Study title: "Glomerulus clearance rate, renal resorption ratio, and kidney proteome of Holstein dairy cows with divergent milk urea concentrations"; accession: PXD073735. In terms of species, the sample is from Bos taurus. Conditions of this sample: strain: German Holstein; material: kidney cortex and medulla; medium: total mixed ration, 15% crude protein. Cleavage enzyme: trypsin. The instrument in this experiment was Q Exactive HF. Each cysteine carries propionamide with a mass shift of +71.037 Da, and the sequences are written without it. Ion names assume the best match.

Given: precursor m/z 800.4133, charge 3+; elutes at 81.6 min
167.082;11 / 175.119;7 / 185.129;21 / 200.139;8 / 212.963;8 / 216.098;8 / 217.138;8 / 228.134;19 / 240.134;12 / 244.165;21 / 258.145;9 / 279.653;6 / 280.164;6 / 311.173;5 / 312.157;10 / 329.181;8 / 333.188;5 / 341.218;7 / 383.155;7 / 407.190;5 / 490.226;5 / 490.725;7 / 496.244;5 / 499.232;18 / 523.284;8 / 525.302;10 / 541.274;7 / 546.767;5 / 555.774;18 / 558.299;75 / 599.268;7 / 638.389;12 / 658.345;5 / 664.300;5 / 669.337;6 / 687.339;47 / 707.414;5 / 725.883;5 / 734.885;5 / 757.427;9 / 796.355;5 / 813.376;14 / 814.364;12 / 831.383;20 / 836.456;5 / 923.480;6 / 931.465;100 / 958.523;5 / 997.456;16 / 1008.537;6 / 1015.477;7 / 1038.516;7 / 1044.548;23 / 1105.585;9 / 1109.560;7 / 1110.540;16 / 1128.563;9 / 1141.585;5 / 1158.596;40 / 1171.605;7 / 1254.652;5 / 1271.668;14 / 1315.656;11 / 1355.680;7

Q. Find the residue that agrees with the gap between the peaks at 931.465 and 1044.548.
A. Gap of 113.083 observed, consistent with residue mass 113.084 for leucine or isoleucine (L/I).

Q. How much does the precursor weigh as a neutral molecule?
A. Using (m/z − 1.00728) × 3, the mass is 2398.218 Da.

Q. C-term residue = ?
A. That is arginine (R).

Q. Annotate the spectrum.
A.
931.465 y8
558.299 y5
687.339 y6
1158.596 y10
1044.548 y9
831.383 b8
228.134 internal IN
1110.540 b11-H2O
997.456 b10-H2O
813.376 b8-H2O
1271.668 y11
638.389 internal PSLINI
814.364 b8-NH3
312.157 b3-NH3
525.302 internal PSLIN
329.181 b3
200.139 internal IN-CO
216.098 b2
175.119 y1
541.274 y5-NH3
1015.477 b10
1355.680 b13
599.268 b6-NH3
669.337 y6-H2O
279.653 y5++
333.188 y3
311.173 b3-H2O
1254.652 y11-NH3

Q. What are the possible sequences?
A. QSLADTTNPSLINIMIEPQGTR (prob. 99%)
Probably mixed in: IAVGSDADIVIWDPK, charge 2, m/z 799.93; its peaks: b2 185.129, y2 244.165, b4 341.218, y6 757.427, y10 1171.605, y12 1315.656